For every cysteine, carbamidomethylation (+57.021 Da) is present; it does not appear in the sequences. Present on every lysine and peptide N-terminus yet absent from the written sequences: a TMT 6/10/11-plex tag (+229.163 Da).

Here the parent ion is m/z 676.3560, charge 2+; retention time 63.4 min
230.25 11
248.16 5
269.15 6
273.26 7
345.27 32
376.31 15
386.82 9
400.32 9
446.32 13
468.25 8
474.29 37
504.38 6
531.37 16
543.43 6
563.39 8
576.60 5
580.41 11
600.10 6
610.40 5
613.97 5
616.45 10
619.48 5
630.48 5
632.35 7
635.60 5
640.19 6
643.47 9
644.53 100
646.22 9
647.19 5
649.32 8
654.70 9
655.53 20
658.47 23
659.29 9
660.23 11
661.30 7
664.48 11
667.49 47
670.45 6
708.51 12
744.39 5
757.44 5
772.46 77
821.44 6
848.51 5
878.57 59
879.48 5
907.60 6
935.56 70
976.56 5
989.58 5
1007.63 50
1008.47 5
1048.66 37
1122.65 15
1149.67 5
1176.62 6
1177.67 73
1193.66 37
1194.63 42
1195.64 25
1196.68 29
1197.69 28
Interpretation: DEGLQYLER
Confidence: secure
PTMs: only the fixed ones | Calculated mass: 1350.6982 Da | Precursor mass error: -0.6 ppm | Backbone bonds with an ion: 8 of 8 | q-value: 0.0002 | From protein: Leucine-rich repeat-containing protein 28 (LRRC28, Q86X40) | Protein's organism: Homo sapiens | Stretches of unproven order: none
Assignments: y4 (580.41) | y5 (708.51) | y6 (821.44) | y7 (878.57) | y8 (1007.63) | y8++ (504.38) | b1 (345.27) | b2 (474.29) | b3 (531.37) | b4 (644.53) | b5 (772.46) | b6 (935.56) | b7 (1048.66) | b8 (1177.67) | y3-NH3 (400.32) | y4-NH3 (563.39) | y8-H2O (989.58) | a2 (446.32) | a4 (616.45) | a6 (907.60) | a8 (1149.67) | precursor-H2O++ (667.49) | y7 isotope (879.48) | y8 isotope (1008.47)

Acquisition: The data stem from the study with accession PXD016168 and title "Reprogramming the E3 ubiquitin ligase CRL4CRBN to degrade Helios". The specimen is from Homo sapiens. Sample conditions: run type: fraction series; strain: Jurkat; material: cells; health: T-cell acute lymphoblastic leukemia cell line; time: 4 hours; tmt channels: vehicle (DMSO) x3, ALV1 1 µM, ALV2 1 µM; fraction: 16. The digestion used trypsin. The measurements used Orbitrap Fusion Lumos as the mass spectrometer and CID for fragmentation. Fragment masses are of low resolution, good to about 0.5 m/z.